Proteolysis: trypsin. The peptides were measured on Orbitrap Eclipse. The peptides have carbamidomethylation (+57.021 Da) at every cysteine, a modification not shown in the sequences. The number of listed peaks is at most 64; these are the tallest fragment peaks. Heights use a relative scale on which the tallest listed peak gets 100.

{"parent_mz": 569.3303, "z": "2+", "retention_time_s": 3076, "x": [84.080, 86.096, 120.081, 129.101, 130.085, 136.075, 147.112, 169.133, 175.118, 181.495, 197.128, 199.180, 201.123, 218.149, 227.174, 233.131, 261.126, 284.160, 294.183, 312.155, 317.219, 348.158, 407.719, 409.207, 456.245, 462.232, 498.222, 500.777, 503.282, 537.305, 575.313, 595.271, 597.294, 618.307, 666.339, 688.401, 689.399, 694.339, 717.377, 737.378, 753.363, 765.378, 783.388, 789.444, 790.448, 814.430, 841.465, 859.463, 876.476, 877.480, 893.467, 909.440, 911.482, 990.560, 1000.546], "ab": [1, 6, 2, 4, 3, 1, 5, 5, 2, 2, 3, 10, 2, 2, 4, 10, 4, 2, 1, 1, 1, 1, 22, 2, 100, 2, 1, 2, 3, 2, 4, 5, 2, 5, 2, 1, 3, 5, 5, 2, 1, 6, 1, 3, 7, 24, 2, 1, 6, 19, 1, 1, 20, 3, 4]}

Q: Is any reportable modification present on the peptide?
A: No, none to report.

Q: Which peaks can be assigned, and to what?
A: 84.080 = imm K-NH3 | 86.096 = imm L/I | 129.101 = y1-H2O | 130.085 = y1-NH3 | 147.112 = y1 | 169.133 = internal PV-CO | 197.128 = internal PV | 199.180 = a2 | 201.123 = y2-NH3 | 218.149 = y2 | 227.174 = b2 | 294.183 = internal PPV | 312.155 = internal PVD | 317.219 = y3 | 407.719 = y8^2 | 409.207 = internal PPVD | 456.245 = y9^2 | 498.222 = internal PVDGE | 503.282 = y5 | 595.271 = internal PPVDGE | 618.307 = y6 | 717.377 = y7 | 814.430 = y8 | 893.467 = y9-H2O | 911.482 = y9

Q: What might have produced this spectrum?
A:
1. LLPPVDGEVAK | 99%
Likely interfering peptide: M(ox)LSTLLSAER (2+), giving 175.118 = y1 | 261.126 = b2 | 348.158 = b3 | 462.232 = y4 | 575.313 = y5 | 688.401 = y6 | 789.444 = y7 | 876.476 = y8